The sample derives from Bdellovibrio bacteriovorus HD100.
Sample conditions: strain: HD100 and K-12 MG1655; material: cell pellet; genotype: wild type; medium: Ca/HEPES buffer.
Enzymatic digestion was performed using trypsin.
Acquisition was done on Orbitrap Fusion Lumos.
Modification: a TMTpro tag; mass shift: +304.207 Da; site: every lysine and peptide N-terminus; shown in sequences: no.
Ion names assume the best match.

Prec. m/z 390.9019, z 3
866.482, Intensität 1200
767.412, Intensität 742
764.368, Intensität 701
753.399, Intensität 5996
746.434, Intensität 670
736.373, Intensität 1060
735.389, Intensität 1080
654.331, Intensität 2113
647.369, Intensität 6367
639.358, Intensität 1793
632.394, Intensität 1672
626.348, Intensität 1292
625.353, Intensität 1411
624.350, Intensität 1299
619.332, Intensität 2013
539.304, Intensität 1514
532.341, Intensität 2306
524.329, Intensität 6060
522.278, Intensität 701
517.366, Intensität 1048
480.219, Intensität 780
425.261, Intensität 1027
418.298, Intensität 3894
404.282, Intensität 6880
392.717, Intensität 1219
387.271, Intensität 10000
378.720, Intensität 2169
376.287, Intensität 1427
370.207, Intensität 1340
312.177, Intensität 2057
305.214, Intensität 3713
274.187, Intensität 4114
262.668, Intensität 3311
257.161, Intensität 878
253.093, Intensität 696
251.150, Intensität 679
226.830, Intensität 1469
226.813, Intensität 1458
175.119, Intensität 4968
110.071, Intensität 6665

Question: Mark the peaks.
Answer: y1 175.119, y2 274.187, y3 387.271, y4 524.329, y4²⁺ 262.668, y5 639.358, y6 753.399, b1 418.298, b2 532.341, b3 647.369, b4²⁺ 392.717, y2-NH3 257.161, y6-H2O 735.389, y6-NH3 736.373, internal-HL 251.150, internal-DH 253.093, internal-NDHL 480.219, immonium H 110.071, cleaved tag 305.214

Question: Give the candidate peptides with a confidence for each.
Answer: INDHLVR
Probability: 99%

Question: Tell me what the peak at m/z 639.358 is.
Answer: That peak, m/z 639.358, is y5: the last 5 residues (DHLVR), charge 1+.

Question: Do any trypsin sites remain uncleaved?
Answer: None were missed.

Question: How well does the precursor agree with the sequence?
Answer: m/z calculated: 390.9020. Resulting error: -0.2 ppm.